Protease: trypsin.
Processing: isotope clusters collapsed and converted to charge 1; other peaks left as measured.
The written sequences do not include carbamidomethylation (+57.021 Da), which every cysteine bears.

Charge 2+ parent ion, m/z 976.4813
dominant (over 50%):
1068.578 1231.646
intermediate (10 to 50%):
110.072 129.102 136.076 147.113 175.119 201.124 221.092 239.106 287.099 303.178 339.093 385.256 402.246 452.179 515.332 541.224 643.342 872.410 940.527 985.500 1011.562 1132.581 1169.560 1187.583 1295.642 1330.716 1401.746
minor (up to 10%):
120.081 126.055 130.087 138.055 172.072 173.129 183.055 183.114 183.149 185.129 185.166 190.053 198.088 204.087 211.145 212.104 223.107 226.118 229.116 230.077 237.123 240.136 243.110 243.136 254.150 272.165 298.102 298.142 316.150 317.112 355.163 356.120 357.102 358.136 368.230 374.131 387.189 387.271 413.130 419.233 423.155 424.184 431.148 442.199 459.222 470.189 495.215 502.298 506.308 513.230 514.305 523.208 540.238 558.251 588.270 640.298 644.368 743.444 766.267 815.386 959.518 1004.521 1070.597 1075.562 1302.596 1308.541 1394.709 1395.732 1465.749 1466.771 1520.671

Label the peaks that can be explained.
136.076,imm Y
172.072,b2+
175.119,y1+
243.110,internal GAN
287.099,b3+
298.142,internal DSL-H2O
303.178,y2+
316.150,internal DSL
317.112,internal NDS
356.120,b4-H2O+
357.102,b4-NH3+
374.131,b4+
387.189,internal DSLA
402.246,y3+
470.189,b5-NH3+
515.332,y4+
540.238,b6-H2O+
541.224,b6-NH3+
558.251,b6+
640.298,b7-NH3+
644.368,y5+
743.444,y6+
940.527,y8-CH4SO+
1004.521,y8+
1011.562,y9-CH4SO+
1068.578,y10-CH4SO+
1075.562,y9+
1132.581,y10+
1231.646,y11-CH4SO+
1295.642,y11+
1330.716,y12-CH4SO+
1394.709,y12+
1401.746,y13-CH4SO+
1465.749,y13+

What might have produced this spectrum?
GNDSLAVYGANM(+15.99)VELVQR
Conf.: almost certain

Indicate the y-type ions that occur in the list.
y1, y2, y3, y4, y5, y6, y8, y9, y10, y11, y12 and y13.

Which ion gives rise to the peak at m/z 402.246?
m/z 402.246, ion y3+, the last 3 residues (VQR), charge 1+.

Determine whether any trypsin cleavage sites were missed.
No missed sites.

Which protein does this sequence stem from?
Structural maintenance of chromosomes protein 6 (LOC118272443, A0A9R0EMA1, Spodoptera frugiperda), residues 438 to 455; number of other genes with the same peptide: 1.